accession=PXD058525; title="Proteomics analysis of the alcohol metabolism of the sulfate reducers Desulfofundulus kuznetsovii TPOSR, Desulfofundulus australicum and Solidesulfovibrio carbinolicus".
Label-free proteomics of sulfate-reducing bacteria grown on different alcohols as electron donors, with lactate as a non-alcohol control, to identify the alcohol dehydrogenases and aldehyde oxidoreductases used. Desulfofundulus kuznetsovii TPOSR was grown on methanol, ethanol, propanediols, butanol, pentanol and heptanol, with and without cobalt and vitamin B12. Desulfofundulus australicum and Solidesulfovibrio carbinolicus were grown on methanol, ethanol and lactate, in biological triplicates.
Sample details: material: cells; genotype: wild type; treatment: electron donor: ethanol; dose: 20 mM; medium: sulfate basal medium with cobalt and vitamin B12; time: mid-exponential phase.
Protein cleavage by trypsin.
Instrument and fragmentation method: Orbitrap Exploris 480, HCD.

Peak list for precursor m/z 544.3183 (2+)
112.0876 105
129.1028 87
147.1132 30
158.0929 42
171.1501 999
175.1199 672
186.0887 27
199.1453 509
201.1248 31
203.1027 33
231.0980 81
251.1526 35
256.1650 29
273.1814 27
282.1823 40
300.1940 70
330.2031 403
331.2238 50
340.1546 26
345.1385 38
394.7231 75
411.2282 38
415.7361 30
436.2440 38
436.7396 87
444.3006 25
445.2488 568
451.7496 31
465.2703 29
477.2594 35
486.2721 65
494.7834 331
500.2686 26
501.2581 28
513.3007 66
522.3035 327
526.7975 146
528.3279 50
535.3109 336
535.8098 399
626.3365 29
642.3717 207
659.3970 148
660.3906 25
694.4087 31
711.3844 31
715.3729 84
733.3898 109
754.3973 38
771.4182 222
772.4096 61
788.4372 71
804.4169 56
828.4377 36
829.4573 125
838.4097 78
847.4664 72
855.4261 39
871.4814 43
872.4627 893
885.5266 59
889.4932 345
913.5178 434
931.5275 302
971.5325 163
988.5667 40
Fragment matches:
112.0876,immonium R-NH3
158.0929,y1-NH3
171.1501,a2
175.1199,y1
199.1453,b2
201.1248,internal VT
203.1027,internal TE-CO
231.0980,internal TE
273.1814,y4^2
282.1823,b3-H2O
300.1940,b3
330.2031,y5^2
331.2238,y2
394.7231,y6^2
411.2282,b4-H2O
436.2440,y7-H2O^2
436.7396,y7-NH3^2
444.3006,y3
445.2488,y7^2
486.2721,y8-NH3^2
494.7834,y8^2
528.3279,y4-NH3
535.3109,parent-H2O^2
535.8098,parent-NH3^2
642.3717,y5-NH3
659.3970,y5
771.4182,y6-NH3
788.4372,y6
871.4814,y7-H2O
872.4627,y7-NH3
885.5266,a8
889.4932,y7
913.5178,b8
971.5325,y8-NH3
988.5667,y8
Match: VVTENTIRR
Reliability: firm, 99%
PTMs: none | Molecular formula: C45H82N16O15 | Theoretical neutral mass: 1086.6146 Da | Precursor error: +6.9 ppm | Explained intensity: 79% | Protein match: L-glutamate gamma-semialdehyde dehydrogenase (C3Y92_01280, A0A4V0YQD7) | Protein positions: 983-991 | Residues the ladder does not order: none